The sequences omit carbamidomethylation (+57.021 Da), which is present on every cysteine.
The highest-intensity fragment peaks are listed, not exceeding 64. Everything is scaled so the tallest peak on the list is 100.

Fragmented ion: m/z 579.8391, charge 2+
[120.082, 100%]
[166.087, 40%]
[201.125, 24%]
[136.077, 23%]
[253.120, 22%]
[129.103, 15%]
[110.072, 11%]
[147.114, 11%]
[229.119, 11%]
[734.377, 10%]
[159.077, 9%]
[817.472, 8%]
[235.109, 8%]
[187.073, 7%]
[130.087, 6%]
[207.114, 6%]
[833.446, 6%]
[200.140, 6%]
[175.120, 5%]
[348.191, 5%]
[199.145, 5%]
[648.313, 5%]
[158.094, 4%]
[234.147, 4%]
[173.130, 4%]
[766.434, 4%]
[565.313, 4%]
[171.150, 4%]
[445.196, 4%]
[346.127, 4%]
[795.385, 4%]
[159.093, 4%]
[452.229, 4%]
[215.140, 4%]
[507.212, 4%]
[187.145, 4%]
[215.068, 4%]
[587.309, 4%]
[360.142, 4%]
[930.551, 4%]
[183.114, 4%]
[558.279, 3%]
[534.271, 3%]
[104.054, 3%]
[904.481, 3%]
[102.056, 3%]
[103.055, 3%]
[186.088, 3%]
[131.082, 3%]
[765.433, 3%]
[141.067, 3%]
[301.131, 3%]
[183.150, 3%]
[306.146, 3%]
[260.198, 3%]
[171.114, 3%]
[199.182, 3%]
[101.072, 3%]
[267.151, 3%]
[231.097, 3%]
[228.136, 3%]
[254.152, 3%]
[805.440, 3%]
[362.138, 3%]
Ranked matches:
#1 DLISEEVLIK	0.90
PTMs: none; Molecular formula: C52H91N11O18; Calculated mass: 1157.6544 Da; Matched intensity: 18%; Cleavages seen: 5 of 9; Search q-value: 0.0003; Protein's organism: Candida albicans; Precursor neutral mass: 1157.664 Da; Order not fixed by the main ion series: D1-L2, S4-E5, E6-L8
Annotation: 102.056 E immonium; 129.103 y1-H2O; 130.087 y1-NH3; 147.114 y1; 201.125 a2; 229.119 b2; 260.198 y2; 558.279 b5; 817.472 y7; 930.551 y8

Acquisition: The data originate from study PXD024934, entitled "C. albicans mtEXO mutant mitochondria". Sample: Candida albicans. Sample details: material: isolated mitochondria; extract: FASP trypsin digest. Proteins were proteolysed with trypsin. Instrument and fragmentation method: LTQ Orbitrap Elite, HCD.